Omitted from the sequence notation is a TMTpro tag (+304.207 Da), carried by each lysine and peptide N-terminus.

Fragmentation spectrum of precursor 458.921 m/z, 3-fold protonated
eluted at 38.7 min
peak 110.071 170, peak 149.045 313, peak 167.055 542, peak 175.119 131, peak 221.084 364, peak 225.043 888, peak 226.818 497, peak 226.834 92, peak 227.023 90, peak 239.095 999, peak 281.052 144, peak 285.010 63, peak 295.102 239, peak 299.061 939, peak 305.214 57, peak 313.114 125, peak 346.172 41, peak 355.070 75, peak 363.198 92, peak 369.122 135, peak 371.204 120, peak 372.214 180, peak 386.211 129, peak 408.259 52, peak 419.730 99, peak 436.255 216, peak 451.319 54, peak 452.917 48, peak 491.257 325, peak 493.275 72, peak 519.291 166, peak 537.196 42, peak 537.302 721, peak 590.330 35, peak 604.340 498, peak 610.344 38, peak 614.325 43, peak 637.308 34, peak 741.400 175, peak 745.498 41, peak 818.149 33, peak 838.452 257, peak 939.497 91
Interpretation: MTPHLQSTR
Probability correct: 99%
Formula: C52[13C]7H100N16[15N]2O17S; Matched intensity: 36%; Backbone bonds with an ion: 7 of 8; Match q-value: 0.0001; Protein: Formimidoylglutamase (hutG, Q6MM35); Position in protein: 79-87; Taxon: Bdellovibrio bacteriovorus; Precursor neutral mass: 1373.741 Da; Order not fixed by the main ion series: S7-T8
Fragment ions:
537.302 b2
604.340 y5
491.257 y4
838.452 y7
436.255 b1
741.400 y6
110.071 imm(H)
519.291 b2-H2O
175.119 y1
386.211 b4++
371.204 y6++
419.730 y7++
363.198 y3
939.497 y8
305.214 tag ion
408.259 a1
452.917 parent-H2O+++
346.172 y3-NH3

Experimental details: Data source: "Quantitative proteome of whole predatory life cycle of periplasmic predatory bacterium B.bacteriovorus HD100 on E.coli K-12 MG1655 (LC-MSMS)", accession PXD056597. The sample material stems from Bdellovibrio bacteriovorus HD100. Peptides were produced with trypsin as the protease. These spectra were measured on Orbitrap Fusion Lumos.